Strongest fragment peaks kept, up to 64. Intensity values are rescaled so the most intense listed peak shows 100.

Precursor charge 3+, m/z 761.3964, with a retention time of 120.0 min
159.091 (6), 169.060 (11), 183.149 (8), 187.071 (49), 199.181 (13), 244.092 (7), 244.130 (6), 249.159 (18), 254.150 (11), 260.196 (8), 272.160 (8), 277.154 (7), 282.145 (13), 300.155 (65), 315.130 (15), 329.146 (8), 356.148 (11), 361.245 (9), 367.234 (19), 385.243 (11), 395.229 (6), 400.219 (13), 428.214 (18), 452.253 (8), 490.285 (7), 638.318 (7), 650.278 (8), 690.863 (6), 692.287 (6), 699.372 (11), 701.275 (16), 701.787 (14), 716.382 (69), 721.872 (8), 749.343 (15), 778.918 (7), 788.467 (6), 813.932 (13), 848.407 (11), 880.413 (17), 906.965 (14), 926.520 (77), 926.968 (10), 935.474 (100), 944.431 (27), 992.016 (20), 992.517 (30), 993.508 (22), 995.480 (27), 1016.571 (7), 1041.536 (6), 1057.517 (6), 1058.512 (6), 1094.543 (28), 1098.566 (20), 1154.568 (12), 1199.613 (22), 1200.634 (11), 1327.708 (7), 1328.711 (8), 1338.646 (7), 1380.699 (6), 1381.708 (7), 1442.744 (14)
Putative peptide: EGLIGGEAIDKTGDPLPEETLK, 99%
Source protein: 3-isopropylmalate dehydrogenase (leuB, O66607); Protein's organism: Aquifex aeolicus; Precursor neutral mass: 2281.167 Da; Order not shown by the fragments: E1-G2, G6-E7, A8-I9, P15-L16, P17-E18, L21-K22
Annotated peaks:
y2 260.196
y3 361.245
y4 490.285
y6 716.382
y8 926.520
y9 1041.536
y10 1098.566
y11 1199.613
y12 1327.708
y13 1442.744
y13(2+) 721.872
y15(2+) 813.932
y17(2+) 906.965
y18(2+) 935.474
y19(2+) 992.016
y20(3+) 699.372
b2 187.071
b3 300.155
y18-17(2+) 926.968
b2-18 169.060
b3-18 282.145
b4-18 395.229
b5-18 452.253
b7-18 638.318
b14-18 1338.646
a3 272.160
internal GGE 244.092
internal DK 244.130
internal GGEA 315.130
internal PEE 356.148
y19(2+) M+1 992.517
y12 M+1 1328.711

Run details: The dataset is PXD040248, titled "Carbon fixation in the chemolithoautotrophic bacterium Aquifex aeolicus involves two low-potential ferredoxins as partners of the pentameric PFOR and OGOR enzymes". The sample comes from Aquifex aeolicus. Digest: trypsin. For these measurements the instrument was Q Exactive and fragmentation was done by HCD.